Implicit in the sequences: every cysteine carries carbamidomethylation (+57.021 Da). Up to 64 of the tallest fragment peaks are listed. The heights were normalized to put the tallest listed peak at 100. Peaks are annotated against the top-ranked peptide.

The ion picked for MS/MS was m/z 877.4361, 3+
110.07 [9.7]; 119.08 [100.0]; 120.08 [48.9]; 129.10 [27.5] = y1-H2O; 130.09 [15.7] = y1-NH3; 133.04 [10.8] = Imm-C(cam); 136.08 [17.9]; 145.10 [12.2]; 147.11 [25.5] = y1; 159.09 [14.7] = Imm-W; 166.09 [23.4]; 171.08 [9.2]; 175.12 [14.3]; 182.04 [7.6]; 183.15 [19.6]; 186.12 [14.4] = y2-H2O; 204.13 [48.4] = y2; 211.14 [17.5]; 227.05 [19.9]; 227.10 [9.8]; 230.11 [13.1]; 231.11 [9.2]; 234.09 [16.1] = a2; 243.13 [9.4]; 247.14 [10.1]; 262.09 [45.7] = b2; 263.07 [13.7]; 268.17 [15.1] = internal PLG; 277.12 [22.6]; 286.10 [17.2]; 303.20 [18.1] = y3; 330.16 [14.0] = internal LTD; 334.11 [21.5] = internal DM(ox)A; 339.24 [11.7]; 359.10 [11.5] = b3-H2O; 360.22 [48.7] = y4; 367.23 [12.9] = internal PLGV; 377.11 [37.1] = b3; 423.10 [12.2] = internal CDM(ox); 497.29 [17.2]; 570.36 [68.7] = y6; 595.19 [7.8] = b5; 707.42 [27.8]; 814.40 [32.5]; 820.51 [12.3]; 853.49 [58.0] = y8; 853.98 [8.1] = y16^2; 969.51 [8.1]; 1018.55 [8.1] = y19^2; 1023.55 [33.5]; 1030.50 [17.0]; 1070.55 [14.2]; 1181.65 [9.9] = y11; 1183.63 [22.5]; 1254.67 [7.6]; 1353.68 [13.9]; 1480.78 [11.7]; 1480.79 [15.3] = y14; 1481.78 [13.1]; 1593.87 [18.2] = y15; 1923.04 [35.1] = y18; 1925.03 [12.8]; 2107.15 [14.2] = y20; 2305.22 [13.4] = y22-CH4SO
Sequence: TCDM(ox)ALTDLLGELGRDPWPLGVGK, 99%
PTMs: oxidation on M4 | Calculated mass: 2629.2880 Da | Precursor error: -0.6 ppm | Intensity explained: 50% | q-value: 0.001 | Precursor neutral mass: 2629.286 Da

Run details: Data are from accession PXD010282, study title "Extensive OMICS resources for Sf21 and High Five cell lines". The study's record names Spodoptera frugiperda and Trichoplusia ni. Protease: trypsin. Multiply charged fragments may be listed at their singly charged m/z, since the data were charge-deconvoluted.